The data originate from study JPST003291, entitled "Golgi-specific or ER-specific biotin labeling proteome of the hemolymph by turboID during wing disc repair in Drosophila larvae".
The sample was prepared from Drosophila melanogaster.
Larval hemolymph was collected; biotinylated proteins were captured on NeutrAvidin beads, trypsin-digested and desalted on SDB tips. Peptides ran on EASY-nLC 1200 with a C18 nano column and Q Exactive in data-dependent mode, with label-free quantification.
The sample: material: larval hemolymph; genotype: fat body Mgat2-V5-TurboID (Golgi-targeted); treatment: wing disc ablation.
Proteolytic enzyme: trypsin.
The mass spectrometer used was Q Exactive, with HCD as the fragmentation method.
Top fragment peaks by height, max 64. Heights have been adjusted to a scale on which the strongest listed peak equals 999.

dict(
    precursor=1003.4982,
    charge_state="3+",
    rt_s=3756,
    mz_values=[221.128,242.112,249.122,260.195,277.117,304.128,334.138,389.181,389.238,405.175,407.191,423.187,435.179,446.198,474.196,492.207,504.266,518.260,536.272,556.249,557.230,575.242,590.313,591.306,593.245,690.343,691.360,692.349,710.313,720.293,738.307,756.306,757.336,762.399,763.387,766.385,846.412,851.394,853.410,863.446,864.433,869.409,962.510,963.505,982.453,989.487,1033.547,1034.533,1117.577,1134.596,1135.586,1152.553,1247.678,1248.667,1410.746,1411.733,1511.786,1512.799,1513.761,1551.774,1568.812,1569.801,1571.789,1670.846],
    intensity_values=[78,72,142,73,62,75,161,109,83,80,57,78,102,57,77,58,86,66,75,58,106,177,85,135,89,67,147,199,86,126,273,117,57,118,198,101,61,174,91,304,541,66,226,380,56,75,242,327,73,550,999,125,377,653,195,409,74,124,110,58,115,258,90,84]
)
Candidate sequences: {"GEFTGTYITAVTATSNEIK(ac)ESPLHGTQN": "probable, 90%"}
Mods: acetylation on K19
Calculated monoisotopic mass: 3007.4411 Da
Error: +10.5 ppm
Share of listed intensity explained: 17%
Backbone bonds with an ion: 11 of 27
From protein: Avidin (AVD, P02701)
Position in protein: 51-78
Species: Gallus gallus
Neutral mass: 3007.473 Da
Specificity: one end was not made by the enzyme
Labelled peaks:
  556.249 y5
  766.385 y7
  853.410 y8
  982.453 y9
  1152.553 y10
  334.138 b3
  435.179 b4
  492.207 b5
  593.245 b6
  756.306 b7
  869.409 b8
  474.196 b5-H2O
  575.242 b6-H2O
  738.307 b7-H2O
  851.394 b8-H2O
  407.191 a4